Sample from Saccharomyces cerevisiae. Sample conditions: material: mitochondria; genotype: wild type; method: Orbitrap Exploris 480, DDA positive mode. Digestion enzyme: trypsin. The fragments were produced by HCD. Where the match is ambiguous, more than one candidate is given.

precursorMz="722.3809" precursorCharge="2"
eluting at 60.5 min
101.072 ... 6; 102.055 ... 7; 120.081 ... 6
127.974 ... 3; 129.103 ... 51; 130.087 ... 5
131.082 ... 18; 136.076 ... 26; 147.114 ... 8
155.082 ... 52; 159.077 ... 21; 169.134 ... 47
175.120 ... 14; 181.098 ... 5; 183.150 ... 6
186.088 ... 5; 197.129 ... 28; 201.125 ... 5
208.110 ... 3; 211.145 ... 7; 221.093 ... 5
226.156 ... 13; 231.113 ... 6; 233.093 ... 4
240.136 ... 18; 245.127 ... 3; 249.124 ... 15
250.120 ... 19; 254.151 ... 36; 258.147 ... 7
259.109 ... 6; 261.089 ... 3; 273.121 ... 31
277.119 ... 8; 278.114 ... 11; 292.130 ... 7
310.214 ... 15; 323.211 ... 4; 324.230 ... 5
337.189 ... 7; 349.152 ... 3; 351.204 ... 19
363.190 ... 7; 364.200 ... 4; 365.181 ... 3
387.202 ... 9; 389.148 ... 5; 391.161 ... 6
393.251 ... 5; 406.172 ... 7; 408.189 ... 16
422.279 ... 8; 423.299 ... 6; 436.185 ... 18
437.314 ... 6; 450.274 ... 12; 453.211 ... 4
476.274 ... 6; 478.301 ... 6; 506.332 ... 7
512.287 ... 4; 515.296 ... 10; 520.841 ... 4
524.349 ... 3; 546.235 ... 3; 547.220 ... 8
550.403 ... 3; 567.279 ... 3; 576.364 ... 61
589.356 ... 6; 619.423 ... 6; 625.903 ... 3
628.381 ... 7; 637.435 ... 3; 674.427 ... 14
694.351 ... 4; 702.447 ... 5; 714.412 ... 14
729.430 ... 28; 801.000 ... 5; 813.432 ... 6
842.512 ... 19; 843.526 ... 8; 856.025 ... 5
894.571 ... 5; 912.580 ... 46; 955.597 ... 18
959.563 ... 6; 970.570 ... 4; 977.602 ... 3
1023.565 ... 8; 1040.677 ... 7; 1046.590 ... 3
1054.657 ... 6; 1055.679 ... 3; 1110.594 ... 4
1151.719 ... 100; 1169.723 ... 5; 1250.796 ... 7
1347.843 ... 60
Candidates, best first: {"YGISPLFVSM(+15.99)VSK": "doubtful"}
Measured neutral mass: 1442.747 Da
Identified fragments:
| m/z | ion |
|---|---|
| 147.114 | y1 |
| 567.279 | y5 |
| 813.432 | y7 |
| 1023.565 | y9 |
| 512.287 | y9(2+) |
| 1110.594 | y10 |
| 221.093 | b2 |
| 129.103 | y1-H2O |
| 130.087 | y1-NH3 |
| 959.563 | y9-CH4SO |
| 1046.590 | y10-CH4SO |
| 120.081 | F immonium |
| 136.076 | Y immonium |